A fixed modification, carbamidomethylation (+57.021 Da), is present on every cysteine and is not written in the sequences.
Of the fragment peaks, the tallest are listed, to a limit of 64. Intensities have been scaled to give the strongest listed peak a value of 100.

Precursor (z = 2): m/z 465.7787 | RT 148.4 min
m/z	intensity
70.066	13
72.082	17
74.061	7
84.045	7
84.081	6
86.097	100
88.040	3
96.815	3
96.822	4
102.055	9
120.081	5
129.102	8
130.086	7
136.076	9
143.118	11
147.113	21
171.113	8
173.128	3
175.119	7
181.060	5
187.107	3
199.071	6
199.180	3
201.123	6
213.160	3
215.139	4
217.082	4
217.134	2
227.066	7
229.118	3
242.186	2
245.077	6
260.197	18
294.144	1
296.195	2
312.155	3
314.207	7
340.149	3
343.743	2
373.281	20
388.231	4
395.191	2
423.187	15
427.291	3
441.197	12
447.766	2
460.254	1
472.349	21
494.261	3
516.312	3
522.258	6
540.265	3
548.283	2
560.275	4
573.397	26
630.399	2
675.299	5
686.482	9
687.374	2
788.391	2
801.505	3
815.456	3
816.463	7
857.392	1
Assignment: EDLTVLLK
Posterior probability: 0.99
Elemental formula: C42H75N9O14; Calculated mass: 929.5433 Da; Error: -0.5 ppm; Bonds covered: 7 of 7; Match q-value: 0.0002
Explained peaks:
70.066	13	unknown
72.082	17	imm(V)
74.061	7	imm(T)
84.045	7	imm(E-H2O)
84.081	6	imm(K-NH3)
86.097	100	imm(L/I)
88.040	3	imm(D)
96.815	3	unknown
96.822	4	unknown
102.055	9	a1
120.081	5	unknown
129.102	8	y1-H2O
130.086	7	y1-NH3
136.076	9	unknown
143.118	11	unknown
147.113	21	y1
171.113	8	unknown
173.128	3	internal-TV-CO
175.119	7	unknown
181.060	5	unknown
187.107	3	unknown
199.071	6	unknown
199.180	3	unknown
201.123	6	internal-TV
213.160	3	internal-VL
215.139	4	internal-LT
217.082	4	a2
217.134	2	unknown
227.066	7	b2-H2O
229.118	3	internal-DL
242.186	2	y2-H2O
245.077	6	b2
260.197	18	y2
294.144	1	unknown
296.195	2	internal-LTV-H2O
312.155	3	unknown
314.207	7	internal-LTV
340.149	3	b3-H2O
343.743	2	y6^2+
373.281	20	y3
388.231	4	unknown
395.191	2	unknown
423.187	15	unknown
427.291	3	internal-LTVL
441.197	12	b4-H2O
447.766	2	unknown
460.254	1	unknown
472.349	21	y4
494.261	3	unknown
516.312	3	unknown
522.258	6	unknown
540.265	3	b5-H2O
548.283	2	unknown
560.275	4	unknown
573.397	26	y5
630.399	2	unknown
675.299	5	unknown
686.482	9	y6
687.374	2	unknown
788.391	2	unknown
801.505	3	y7
815.456	3	unknown
816.463	7	unknown
857.392	1	unknown

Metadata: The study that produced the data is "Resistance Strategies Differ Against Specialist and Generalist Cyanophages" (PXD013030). Recorded for this sample: organism: Synechococcus; treatment: uninfected. Digested with trypsin. MS instrument: Q Exactive | fragmentation: HCD.